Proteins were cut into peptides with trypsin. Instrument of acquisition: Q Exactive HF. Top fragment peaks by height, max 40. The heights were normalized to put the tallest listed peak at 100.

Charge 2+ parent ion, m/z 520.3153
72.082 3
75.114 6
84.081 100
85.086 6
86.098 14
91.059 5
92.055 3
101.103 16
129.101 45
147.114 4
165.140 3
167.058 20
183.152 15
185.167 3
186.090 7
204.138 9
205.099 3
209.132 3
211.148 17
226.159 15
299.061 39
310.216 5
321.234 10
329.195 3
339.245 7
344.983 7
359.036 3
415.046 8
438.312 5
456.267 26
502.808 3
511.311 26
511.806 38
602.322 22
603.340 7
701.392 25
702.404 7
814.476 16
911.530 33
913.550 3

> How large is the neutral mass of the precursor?
It is 1038.616 Da, since (m/z − 1.00728) × 2 gives that value.

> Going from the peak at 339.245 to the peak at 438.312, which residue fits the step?
A difference of 99.067 is observed; it matches valine (V), residue mass 99.068.

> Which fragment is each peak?
ion	m/z
y3 +GPR	329.195
y6 +TTA	602.322
y7 +V	701.392
y8 +L	814.476
y9 +P	911.530
y9^2+	456.267
b2 +KP	226.159
b3 +L	339.245
b4 +V	438.312
b2-NH3	209.132
b3-H2O	321.234
parent-H2O^2+	511.311
parent-NH3^2+	511.806
V immonium	72.082
K-NH3 immonium	84.081
L/I immonium	86.098
K-NH3 immonium 13C	85.086

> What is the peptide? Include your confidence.
KPLVTTAGPR
ID confidence: very high, 99%
Also possible: none in contention